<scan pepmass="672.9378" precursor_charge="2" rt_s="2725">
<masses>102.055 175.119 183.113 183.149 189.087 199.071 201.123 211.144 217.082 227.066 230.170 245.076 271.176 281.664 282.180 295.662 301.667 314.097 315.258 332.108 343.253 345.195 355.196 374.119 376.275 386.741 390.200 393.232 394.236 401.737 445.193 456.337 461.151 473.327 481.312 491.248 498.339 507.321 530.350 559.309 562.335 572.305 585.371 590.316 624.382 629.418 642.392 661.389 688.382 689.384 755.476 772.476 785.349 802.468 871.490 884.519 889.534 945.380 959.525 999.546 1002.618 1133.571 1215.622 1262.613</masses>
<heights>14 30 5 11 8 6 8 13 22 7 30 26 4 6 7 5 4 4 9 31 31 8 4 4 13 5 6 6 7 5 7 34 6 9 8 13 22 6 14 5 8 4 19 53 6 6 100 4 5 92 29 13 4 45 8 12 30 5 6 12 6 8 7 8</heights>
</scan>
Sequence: [TMT6plex]-IIPYVGPK[TMT6plex]
Confidence: 0.99
PTMs: a TMT 6/10/11-plex tag on the N-terminus and a TMT 6/10/11-plex tag on K8 | Chemical formula: C60[13C]8H111N11[15N]2O14 | Calculated mass: 1343.8583 Da | Bonds covered: 6 of 7 | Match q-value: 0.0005 | Order taken from the database: P3-Y4
Peaks accounted for: [(230.170, "intact tag"), (315.258, "a1"), (343.253, "b1"), (376.275, "y1"), (456.337, "b2"), (473.327, "y2"), (530.350, "y3"), (629.418, "y4"), (889.534, "y6"), (1002.618, "y7")]

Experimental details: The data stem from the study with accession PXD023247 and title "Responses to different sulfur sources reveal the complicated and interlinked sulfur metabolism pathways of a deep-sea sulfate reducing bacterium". Sample species: Oceanidesulfovibrio marinus. Experimental condition: run type: fraction series; strain: CS1; material: cells. Proteins were digested with trypsin. Fragmentation by HCD; spectra measured on Q Exactive Plus.